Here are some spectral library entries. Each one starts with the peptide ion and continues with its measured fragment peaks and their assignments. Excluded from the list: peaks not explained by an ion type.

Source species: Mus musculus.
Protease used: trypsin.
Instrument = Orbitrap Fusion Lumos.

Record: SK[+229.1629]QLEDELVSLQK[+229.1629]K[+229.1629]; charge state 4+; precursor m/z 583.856
[1061.704,7] = y5+,
[1059.549,11] = b7+,
[930.508,8] = b6+,
[880.531,7] = y11++,
[823.989,31] = y10++,
[815.482,18] = b5+,
[814.982,7] = y10-H2O++,
[759.468,45] = y9++,
[733.532,5] = y2+,
[701.954,21] = y8++,
[686.439,11] = b4+,
[658.445,6] = a4+,
[637.433,33] = y7++,
[580.891,86] = y6++,
[573.355,58] = b3+,
[545.360,6] = a3+,
[531.357,100] = y5++,
[530.280,6] = b7++,
[487.841,27] = y4++,
[486.323,5] = internal K[+229.1629]Q,
[445.297,56] = b2+,
[431.299,14] = y3++,
[427.286,6] = b2-H2O+,
[376.275,24] = y1+,
[367.270,8] = y2++,
[358.161,7] = internal LED,
[287.181,10] = b3++,
[245.077,17] = internal ED,
[243.134,6] = internal LE,
[230.170,46] = intact tag,
[215.139,5] = internal LE-CO,
[102.055,6] = imm(E),
[101.071,10] = imm(Q)
Confidence: 99%

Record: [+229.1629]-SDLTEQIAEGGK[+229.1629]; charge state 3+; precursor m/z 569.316
[1016.547,8] = b7+,
[903.462,100] = b6+,
[875.470,12] = a6+,
[803.481,8] = y6+,
[775.403,39] = b5+,
[690.399,58] = y5+,
[646.361,41] = b4+,
[628.350,22] = b4-H2O+,
[619.361,58] = y4+,
[601.351,8] = y4-H2O+,
[545.313,24] = b3+,
[490.319,100] = y3+,
[433.297,26] = y2+,
[432.229,23] = b2+,
[376.276,45] = y1+,
[258.108,9] = internal EQ,
[240.098,12] = internal EQ-H2O,
[231.097,5] = internal TE,
[230.170,69] = intact tag,
[217.152,7] = y2++,
[213.087,8] = internal TE-H2O,
[201.087,9] = internal AE,
[173.092,7] = internal AE-CO,
[102.055,19] = imm(E),
[101.071,10] = imm(Q)
Confidence: 99%

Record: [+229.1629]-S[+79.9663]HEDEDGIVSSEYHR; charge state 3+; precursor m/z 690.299
[1192.471,5] = b8+,
[1164.476,4] = a8+,
[1162.548,6] = y10+,
[1094.493,8] = b8-H3PO4+,
[1079.386,20] = b7+,
[1047.520,13] = y9+,
[1022.366,3] = b6+,
[990.499,6] = y8+,
[981.410,25] = b7-H3PO4+,
[924.388,7] = b6-H3PO4+,
[877.415,88] = y7+,
[860.392,4] = y7-NH3+,
[859.405,6] = y7-H2O+,
[778.348,100] = y6+,
[778.298,7] = b4+,
[761.322,4] = y6-NH3+,
[760.337,4] = y6-H2O+,
[680.320,6] = b4-H3PO4+,
[663.270,4] = b3+,
[604.284,9] = y4+,
[596.740,4] = b8++,
[565.292,4] = b3-H3PO4+,
[540.197,79] = b7++,
[531.192,9] = b7-H2O++,
[511.686,19] = b6++,
[502.681,4] = b6-H2O++,
[491.209,55] = b7-H3PO4++,
[475.241,15] = y3+,
[462.698,24] = b6-H3PO4++,
[454.173,8] = b5++,
[439.212,3] = y7++,
[436.250,11] = b2-H3PO4+,
[405.185,11] = b5-H3PO4++,
[389.677,5] = y6++,
[389.652,16] = b4++,
[340.664,26] = b4-H3PO4++,
[332.138,3] = b3++,
[312.178,4] = y2+,
[295.151,4] = y2-NH3+,
[283.150,4] = b3-H3PO4++,
[245.077,3] = internal ED,
[230.170,12] = intact tag,
[175.119,21] = y1+,
[110.071,4] = imm(H),
[102.055,3] = imm(E)
Confidence: 99%

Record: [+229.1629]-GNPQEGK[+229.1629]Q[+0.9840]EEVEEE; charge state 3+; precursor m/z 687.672
[957.477,5] = b13++,
[892.957,33] = b12++,
[828.436,31] = b11++,
[778.902,100] = b10++,
[770.390,6] = b10-NH3++,
[755.389,5] = b5+,
[714.381,32] = b9++,
[673.373,5] = internal EGK[+229.1629]Q[+0.9840],
[649.859,19] = b8++,
[626.347,7] = b4+,
[585.338,16] = b7++,
[401.234,44] = b2+,
[388.135,6] = y3-H2O+,
[373.239,6] = a2+,
[277.103,5] = y2+,
[259.092,34] = y2-H2O+,
[230.170,29] = intact tag,
[229.118,5] = internal EV,
[226.118,6] = internal PQ,
[148.060,18] = y1+,
[102.055,10] = imm(E)
Confidence: 98%